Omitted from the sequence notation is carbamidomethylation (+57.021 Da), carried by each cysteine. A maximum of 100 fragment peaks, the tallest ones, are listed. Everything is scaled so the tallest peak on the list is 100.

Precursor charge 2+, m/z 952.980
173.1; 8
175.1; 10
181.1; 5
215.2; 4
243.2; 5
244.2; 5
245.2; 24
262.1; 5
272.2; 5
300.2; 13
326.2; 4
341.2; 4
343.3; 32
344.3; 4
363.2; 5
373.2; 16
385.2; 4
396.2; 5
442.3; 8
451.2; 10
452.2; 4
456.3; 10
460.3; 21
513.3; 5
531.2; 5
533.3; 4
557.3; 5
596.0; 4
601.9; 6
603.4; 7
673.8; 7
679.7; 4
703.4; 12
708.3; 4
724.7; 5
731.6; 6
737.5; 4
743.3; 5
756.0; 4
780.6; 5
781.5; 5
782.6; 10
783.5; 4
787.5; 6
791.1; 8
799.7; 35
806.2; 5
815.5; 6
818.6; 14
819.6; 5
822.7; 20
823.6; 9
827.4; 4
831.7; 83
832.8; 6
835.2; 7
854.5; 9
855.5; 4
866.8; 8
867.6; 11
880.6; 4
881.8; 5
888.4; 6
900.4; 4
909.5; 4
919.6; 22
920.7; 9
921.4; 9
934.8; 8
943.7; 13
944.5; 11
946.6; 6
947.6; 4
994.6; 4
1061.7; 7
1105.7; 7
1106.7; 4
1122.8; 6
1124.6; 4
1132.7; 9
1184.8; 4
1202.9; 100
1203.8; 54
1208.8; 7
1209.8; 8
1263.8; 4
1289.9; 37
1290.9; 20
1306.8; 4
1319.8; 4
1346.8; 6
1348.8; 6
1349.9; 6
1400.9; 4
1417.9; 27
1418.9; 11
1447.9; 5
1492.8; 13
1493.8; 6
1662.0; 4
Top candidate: TAAPM[Oxidation]QSPSVTSQFLPAR (99%)
Chemical formula: C82H133N23O27S
Intensity explained: 53%
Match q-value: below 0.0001
Protein match: Leucine rich repeat-containing protein (TGME49_304670, A0A125YYU3)
Protein's organism: Toxoplasma gondii
Observed mass: 1903.945 Da
Order taken from the database: T1-A2, S9-V10, P16-A17
Peak assignments:
mz,ion
1202.9,y11
831.7,y15(2+)
1203.8,y11 isotope
1289.9,y12
343.3,y3
1417.9,y13
919.6,y8
460.3,a5
822.7,y15-H2O(2+)
1290.9,y12 isotope
818.6,y7
703.4,b7
1418.9,y13 isotope
175.1,y1
456.3,y4
782.6,b8-H2O
920.7,y8 isotope
173.1,b2
1105.7,y10
603.4,y5
731.6,y6
819.6,y7 isotope
1106.7,y10 isotope
1184.8,y11-H2O
341.2,b4
1662.0,y15
1400.9,y13-NH3
326.2,y3-NH3

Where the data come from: The sample under study is from Toxoplasma gondii. For digestion, trypsin was used. MS used: Orbitrap Eclipse. Low-resolution MS/MS; allow 0.5 m/z on fragment masses.